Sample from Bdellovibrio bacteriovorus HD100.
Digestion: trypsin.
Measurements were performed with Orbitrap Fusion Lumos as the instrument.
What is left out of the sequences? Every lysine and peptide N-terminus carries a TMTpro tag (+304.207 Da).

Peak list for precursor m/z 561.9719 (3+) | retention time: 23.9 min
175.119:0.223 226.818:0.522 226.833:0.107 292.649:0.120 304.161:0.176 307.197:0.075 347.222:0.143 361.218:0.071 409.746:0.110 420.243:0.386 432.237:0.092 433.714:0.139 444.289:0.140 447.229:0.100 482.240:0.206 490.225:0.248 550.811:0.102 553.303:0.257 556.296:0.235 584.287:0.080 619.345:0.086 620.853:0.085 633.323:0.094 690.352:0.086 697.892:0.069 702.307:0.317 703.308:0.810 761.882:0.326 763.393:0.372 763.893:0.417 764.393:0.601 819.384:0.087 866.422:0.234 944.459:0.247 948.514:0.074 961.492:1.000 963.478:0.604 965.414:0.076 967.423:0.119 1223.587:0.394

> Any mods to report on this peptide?
No, nothing to report.

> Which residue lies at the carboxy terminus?
Arginine, symbol R.

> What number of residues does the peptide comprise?
The peptide is 12 residues long.

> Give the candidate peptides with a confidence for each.
RPYPPGQHGQSR
Confidence in the match: 99%

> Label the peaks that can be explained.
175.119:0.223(y1) 226.818:0.522(unassigned) 226.833:0.107(unassigned) 292.649:0.120(y5(2+)) 304.161:0.176(unassigned) 307.197:0.075(unassigned) 347.222:0.143(unassigned) 361.218:0.071(b3(2+)) 409.746:0.110(b4(2+)) 420.243:0.386(unassigned) 432.237:0.092(unassigned) 433.714:0.139(y8(2+)) 444.289:0.140(unassigned) 447.229:0.100(y4) 482.240:0.206(y9(2+)) 490.225:0.248(unassigned) 550.811:0.102(b7(2+)) 553.303:0.257(unassigned) 556.296:0.235(precursor-NH3(3+)) 584.287:0.080(y5) 619.345:0.086(b8(2+)) 620.853:0.085(unassigned) 633.323:0.094(unassigned) 690.352:0.086(unassigned) 697.892:0.069(unassigned) 702.307:0.317(unassigned) 703.308:0.810(unassigned) 761.882:0.326(unassigned) 763.393:0.372(unassigned) 763.893:0.417(unassigned) 764.393:0.601(unassigned) 819.384:0.087(unassigned) 866.422:0.234(y8) 944.459:0.247(unassigned) 948.514:0.074(unassigned) 961.492:1.000(unassigned) 963.478:0.604(y9) 965.414:0.076(unassigned) 967.423:0.119(unassigned) 1223.587:0.394(y11)

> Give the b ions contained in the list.
b3, b4, b7 and b8.

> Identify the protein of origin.
Small ribosomal subunit protein uS4A (rpsD1, Q6MJ35), residues 36 to 47.